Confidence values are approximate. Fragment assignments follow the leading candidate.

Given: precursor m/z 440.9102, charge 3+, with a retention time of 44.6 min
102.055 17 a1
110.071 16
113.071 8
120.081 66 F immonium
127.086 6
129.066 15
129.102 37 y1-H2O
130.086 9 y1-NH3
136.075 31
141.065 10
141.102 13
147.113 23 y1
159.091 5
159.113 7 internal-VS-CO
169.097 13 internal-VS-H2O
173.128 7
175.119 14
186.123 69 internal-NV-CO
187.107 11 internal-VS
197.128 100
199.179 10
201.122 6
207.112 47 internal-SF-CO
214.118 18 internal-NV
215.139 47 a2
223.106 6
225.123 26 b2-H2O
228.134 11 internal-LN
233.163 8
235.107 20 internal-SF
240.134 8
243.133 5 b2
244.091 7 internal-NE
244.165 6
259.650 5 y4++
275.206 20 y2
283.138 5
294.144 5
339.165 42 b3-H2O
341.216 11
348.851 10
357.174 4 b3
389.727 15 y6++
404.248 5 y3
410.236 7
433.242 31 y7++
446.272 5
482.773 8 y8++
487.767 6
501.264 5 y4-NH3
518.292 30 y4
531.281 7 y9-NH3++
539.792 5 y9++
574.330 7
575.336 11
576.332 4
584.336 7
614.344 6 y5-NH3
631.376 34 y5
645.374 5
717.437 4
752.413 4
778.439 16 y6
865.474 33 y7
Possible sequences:
#1 ELNVSFINEKK (99%)
Mods: none
Chemical formula: C59H97N15O19
Calculated mass: 1319.7085 Da
Mass error: +0.2 ppm
Bonds covered: 9 of 10
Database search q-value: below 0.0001
Organism: Homo sapiens
Measured neutral mass: 1319.709 Da
Residues the ladder does not order: E1-L2

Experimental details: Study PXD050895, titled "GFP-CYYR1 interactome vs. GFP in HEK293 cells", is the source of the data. Source organism: Homo sapiens. The study asks which proteins interact with the previously uncharacterised protein CYYR1. HEK293 cells were transfected with GFP-CYYR1 or GFP alone, and lysates were purified on GFP-Trap resin and compared by label-free quantitative proteomics, with five biological replicates per condition. Sample details: strain: HEK293; material: cell lysate; extract: GFP-Trap affinity pull-down. Peptides were generated by digestion with trypsin. The fragmentation method was HCD, and the measurements were made on Q Exactive HF-X.